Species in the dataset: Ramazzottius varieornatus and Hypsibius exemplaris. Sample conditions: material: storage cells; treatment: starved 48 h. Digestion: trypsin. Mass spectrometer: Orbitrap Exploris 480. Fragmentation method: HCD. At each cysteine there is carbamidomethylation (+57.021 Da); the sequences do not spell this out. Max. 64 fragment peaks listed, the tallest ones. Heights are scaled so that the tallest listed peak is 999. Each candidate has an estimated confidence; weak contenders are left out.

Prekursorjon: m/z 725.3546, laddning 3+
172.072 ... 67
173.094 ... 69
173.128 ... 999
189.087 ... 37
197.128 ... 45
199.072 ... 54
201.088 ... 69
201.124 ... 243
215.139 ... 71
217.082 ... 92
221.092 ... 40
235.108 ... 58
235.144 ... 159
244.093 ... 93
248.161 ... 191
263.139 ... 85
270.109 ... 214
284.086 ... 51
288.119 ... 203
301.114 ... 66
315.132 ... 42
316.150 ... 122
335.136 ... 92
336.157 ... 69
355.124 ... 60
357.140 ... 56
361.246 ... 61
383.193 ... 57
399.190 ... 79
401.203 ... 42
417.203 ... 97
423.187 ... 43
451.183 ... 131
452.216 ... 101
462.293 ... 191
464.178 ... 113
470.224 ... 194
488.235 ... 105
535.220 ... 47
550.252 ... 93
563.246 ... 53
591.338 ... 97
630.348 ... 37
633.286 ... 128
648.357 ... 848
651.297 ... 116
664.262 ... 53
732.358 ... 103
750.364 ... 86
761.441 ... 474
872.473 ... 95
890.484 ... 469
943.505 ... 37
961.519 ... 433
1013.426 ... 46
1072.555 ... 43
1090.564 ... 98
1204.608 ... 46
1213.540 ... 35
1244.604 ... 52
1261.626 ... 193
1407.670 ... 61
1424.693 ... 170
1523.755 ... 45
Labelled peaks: 248.161 [y2 +TK], 361.246 [y3 +L], 462.293 [y4 +T], 591.338 [y5 +E], 648.357 [y6 +G], 761.441 [y7 +I], 890.484 [y8 +E], 961.519 [y9 +A], 1090.564 [y10 +E], 1204.608 [y11 +N], 1261.626 [y12 +G], 1424.693 [y13 +Y], 1523.755 [y14 +V], 201.124 [b2 +SI], 316.150 [b3 +D], 417.203 [b4 +T], 488.235 [b5 +A], 651.297 [b6 +Y], 750.364 [b7 +V], 1213.540 [b11], 630.348 [y6-18], 872.473 [y8-18], 943.505 [y9-18], 1072.555 [y10-18], 1244.604 [y12-17], 1407.670 [y13-17], 399.190 [b4-18], 470.224 [b5-18], 633.286 [b6-18], 732.358 [b7-18], 173.128 [a2], 172.072 [internal GN], 173.094 [internal TA], 189.087 [internal DT-28], 197.128 [internal TL-18], 199.072 [internal DT-18], 201.088 [internal EA], 215.139 [internal TL], 217.082 [internal DT], 221.092 [internal YG], 235.108 [internal AY], 235.144 [internal YV-28], 244.093 [internal NE], 263.139 [internal YV], 270.109 [internal DTA-18], 288.119 [internal DTA], 301.114 [internal GNE], 315.132 [internal NEA], 335.136 [internal YGN], 336.157 [internal TAY], 401.203 [internal IDTA], 451.183 [internal DTAY], 464.178 [internal YGNE]
Candidate peptides:
* SIDTAYVYGNEAEIGETLTK | 99%
Modifications: none
Monoisotopic mass: 2173.0427 Da
Matched intensity: 92%
Cleavages seen: 17 of 19
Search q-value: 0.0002
Protein's organism: Ramazzottius varieornatus
Precursor neutral mass: 2173.042 Da
Residues the ladder does not order: S1-I2, T19-K20